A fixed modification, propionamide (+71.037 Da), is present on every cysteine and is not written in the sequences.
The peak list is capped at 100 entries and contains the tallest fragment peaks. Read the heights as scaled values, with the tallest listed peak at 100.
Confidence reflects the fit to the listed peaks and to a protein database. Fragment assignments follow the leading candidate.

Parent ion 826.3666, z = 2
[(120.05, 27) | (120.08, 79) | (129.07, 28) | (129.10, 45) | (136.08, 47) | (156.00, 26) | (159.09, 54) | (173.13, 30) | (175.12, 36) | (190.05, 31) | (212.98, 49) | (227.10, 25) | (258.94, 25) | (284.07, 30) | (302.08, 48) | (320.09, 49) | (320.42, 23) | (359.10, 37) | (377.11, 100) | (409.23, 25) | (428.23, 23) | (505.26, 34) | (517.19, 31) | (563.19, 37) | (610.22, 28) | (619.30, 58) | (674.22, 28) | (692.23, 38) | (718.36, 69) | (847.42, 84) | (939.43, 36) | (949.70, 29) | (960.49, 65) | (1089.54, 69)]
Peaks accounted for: y1-H2O = 129.10, imm(W) = 159.09, b3-H2O = 302.08, b3 = 320.09, b4-H2O = 359.10, b4 = 377.11, y5 = 505.26, b5 = 563.19, y6 = 619.30, b6-H2O = 674.22, b6 = 692.23, y7 = 718.36, y8 = 847.42, y9 = 960.49, y10 = 1089.54
Shortlist:
1. [Formyl]-M[Oxidation]SGGWELEVNGTEAK [fairly high, 85%]
Modifications: formylation on the N-terminus and oxidation on M1; Elemental formula: C69H106N18O27S; Calculated mass: 1650.7196 Da; Explained intensity: 56%; Bond coverage: 8 of 14; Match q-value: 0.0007; Taxon: Bos taurus; Observed mass: 1650.719 Da; Order not fixed by the main ion series: M1-G3, G11-K15

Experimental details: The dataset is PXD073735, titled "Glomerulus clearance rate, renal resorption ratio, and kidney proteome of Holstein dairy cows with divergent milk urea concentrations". Sample origin: Bos taurus. Experimental condition: strain: German Holstein; material: kidney cortex and medulla; medium: total mixed ration, 15% crude protein. The peptides come from proteins digested with trypsin. Mass spectrometer used: Q Exactive HF.